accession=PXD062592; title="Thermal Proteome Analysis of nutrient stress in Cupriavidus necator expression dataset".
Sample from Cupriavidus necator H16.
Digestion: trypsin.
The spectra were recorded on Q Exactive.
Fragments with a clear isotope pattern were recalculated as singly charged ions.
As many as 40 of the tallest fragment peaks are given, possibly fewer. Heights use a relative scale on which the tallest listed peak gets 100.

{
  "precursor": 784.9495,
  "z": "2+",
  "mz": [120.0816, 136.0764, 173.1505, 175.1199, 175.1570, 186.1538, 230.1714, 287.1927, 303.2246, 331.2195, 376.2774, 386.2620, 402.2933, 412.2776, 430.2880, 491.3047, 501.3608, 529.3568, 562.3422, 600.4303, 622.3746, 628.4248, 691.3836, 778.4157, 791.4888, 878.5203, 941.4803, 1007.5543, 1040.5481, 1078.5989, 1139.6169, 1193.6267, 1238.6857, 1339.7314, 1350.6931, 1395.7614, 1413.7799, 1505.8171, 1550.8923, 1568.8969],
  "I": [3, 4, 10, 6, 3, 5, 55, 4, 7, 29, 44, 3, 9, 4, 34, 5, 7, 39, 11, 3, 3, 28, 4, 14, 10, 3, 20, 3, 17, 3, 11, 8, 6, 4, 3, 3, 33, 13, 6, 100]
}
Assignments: y1 +K(+229.16) (376.2774), y2 +D (491.3047), y3 +A (562.3422), y4 +E (691.3836), y5 +S (778.4157), y6 +Y (941.4803), y7 +V (1040.5481), y8 +V (1139.6169), y9 +V (1238.6857), b1 +(+229.16)-T (331.2195), b2 +V (430.2880), b3 +V (529.3568), b4 +V (628.4248), b5 +Y (791.4888), b6 +S (878.5203), b7 +E (1007.5543), b8 +A (1078.5989), b9 +D (1193.6267), b2-H2O (412.2776), a1 (303.2246), a2 (402.2933), a3 (501.3608), a4 (600.4303), precursor (1568.8969), Y immonium (136.0764), whole tag (230.1714)
Best match: (+229.16)-TVVVYSEADK(+229.16) 0.99
PTMs: a TMT 6/10/11-plex tag on the N-terminus and a TMT 6/10/11-plex tag on K10
Elemental formula: C65[13C]8H119N13[15N]2O22
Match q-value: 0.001
Taxon: Cupriavidus necator
Measured neutral mass: 1567.884 Da
Stretches of unproven order: none